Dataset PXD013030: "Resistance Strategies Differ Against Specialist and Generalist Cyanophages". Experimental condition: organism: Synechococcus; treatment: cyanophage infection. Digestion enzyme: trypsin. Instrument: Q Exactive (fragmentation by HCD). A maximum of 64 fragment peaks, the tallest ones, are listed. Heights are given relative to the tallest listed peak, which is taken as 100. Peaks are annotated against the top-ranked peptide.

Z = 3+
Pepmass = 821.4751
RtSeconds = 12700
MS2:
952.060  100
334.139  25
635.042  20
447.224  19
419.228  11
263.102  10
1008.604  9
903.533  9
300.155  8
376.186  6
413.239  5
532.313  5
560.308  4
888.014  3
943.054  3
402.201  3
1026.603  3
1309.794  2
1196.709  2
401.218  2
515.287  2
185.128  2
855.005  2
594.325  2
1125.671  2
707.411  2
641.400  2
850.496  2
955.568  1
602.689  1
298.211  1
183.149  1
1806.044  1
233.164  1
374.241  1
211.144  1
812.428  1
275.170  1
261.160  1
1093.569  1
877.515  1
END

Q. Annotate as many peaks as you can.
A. [(183.149, "LP-CO internal"), (185.128, "AI internal"), (211.144, "LP internal"), (263.102, "b(2)"), (275.170, "y(3)"), (298.211, "AIL internal"), (300.155, "DAI internal"), (334.139, "b(3)"), (374.241, "y(4)"), (413.239, "DAIL internal"), (419.228, "a(4)"), (447.224, "b(4)"), (532.313, "a(5)"), (560.308, "b(5)"), (641.400, "y(7)"), (855.005, "y(19)++"), (903.533, "y(20)++"), (943.054, "y(21)-H2O++"), (952.060, "y(21)++"), (955.568, "y(10)"), (1008.604, "y(22)++"), (1026.603, "y(11)"), (1125.671, "y(12)"), (1196.709, "y(13)"), (1309.794, "y(14)"), (1806.044, "y(20)")]

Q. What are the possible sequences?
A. FDAILPPGTGAILAVAASRPAVVAGK
How sure: almost certain

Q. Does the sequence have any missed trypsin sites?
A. No missed sites.

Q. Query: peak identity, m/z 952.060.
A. The ion at m/z 952.060 is y(21)++, corresponding to the last 21 residues (PPGTGAILAVAASRPAVVAGK), charge 2+.

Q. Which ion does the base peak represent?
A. m/z 952.060 is y(21)++: the last 21 residues (PPGTGAILAVAASRPAVVAGK), charge 2+.

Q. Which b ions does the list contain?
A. b2, b3, b4 and b5.